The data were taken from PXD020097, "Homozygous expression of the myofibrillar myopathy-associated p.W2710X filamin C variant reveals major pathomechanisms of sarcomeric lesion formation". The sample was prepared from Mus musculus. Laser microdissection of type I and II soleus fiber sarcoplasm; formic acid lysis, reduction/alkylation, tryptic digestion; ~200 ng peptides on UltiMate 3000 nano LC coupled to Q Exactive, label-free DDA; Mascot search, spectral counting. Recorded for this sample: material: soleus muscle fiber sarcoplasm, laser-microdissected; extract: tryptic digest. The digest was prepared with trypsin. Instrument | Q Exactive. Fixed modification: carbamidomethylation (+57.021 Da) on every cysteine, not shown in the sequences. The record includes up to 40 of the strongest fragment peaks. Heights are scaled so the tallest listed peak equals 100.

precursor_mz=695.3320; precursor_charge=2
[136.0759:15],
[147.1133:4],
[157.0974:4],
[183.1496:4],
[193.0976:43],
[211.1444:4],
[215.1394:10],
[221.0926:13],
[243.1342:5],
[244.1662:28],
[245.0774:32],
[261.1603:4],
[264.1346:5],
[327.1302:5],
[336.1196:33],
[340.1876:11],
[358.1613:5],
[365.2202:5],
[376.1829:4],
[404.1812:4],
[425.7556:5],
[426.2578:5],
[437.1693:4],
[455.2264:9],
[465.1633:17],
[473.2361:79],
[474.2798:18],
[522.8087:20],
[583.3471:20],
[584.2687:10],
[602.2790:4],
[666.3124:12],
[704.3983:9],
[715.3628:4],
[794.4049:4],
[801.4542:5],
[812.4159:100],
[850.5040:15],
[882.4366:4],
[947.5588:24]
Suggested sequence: GYDEIPLEPNDK - 99%
Explained intensity: 71%; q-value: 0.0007; Precursor neutral mass: 1388.649 Da; Order not fixed by the main ion series: G1-Y2, N10-D11
Peak annotations: y7 at 812.42 | y4 at 473.24 | a2 at 193.10 | b3 at 336.12 | internal-DE at 245.08 | b4 at 465.16 | immonium Y at 136.08 | b2 at 221.09 | internal-PLEPND at 666.31 | internal-EIP at 340.19 | internal-EI-CO at 215.14 | y5-H2O at 584.27 | y4-H2O at 455.23 | internal-PND at 327.13 | internal-EI at 243.13 | internal-DEI at 358.16 | y1 at 147.11 | y7-H2O at 794.40 | a4 at 437.17 | y5 at 602.28 | y6 at 715.36 | y3 at 376.18 | internal-IP-CO at 183.15 | internal-IP at 211.14